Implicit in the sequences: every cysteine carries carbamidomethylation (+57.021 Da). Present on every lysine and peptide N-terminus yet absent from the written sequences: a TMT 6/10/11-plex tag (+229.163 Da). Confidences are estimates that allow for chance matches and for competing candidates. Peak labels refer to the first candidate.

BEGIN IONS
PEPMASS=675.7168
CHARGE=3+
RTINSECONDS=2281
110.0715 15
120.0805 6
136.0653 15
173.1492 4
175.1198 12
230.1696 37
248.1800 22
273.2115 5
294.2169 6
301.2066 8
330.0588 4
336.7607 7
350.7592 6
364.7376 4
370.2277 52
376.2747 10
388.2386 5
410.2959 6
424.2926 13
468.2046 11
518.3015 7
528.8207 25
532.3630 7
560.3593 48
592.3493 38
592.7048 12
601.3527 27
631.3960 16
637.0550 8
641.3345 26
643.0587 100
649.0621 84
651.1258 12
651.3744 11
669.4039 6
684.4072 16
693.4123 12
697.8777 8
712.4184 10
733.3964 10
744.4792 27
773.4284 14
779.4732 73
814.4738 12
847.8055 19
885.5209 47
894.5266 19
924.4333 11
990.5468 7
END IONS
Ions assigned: 376.2747: y1 +K | 560.3593: y3 +PS | 631.3960: y4 +A | 744.4792: y5 +L | 990.5468: y7 +MD | 779.4732: y10(2+) +PIK | 301.2066: b1 +A | 468.2046: b2 +S[+79.9663] | 518.3015: b5(2+) +PIK | 641.3345: b7(2+) +MD | 697.8777: b8(2+) +L | 733.3964: b9(2+) +A | 370.2277: b2-98 | 592.3493: b7-98(2+) | 684.4072: b9-98(2+) | 273.2115: a1 | 643.0587: parent-98(3+) | 230.1696: cleaved tag
Assignment: AS[+79.9663]PIKMDLAPSK
ID confidence: 99%
Theoretical neutral mass: 2024.1350 Da; Error: -3.2 ppm; Backbone bonds with an ion: 7 of 11; Measured neutral mass: 2024.129 Da; Residues the ladder does not order: P3-K5, M6-D7, P10-S11

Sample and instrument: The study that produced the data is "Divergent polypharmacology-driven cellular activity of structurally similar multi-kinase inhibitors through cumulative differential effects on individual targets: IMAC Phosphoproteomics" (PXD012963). Sample from Homo sapiens. Recorded for this sample: strain: NCI-H1155; material: cells; health: lung cancer cell line; dose: 1 µM; time: 3 h; extract: IMAC phosphopeptide enrichment; tmt channels: DMSO vehicle, foretinib, cabozantinib (duplicates each). Enzymatic digestion was performed using trypsin. Spectra from Q Exactive.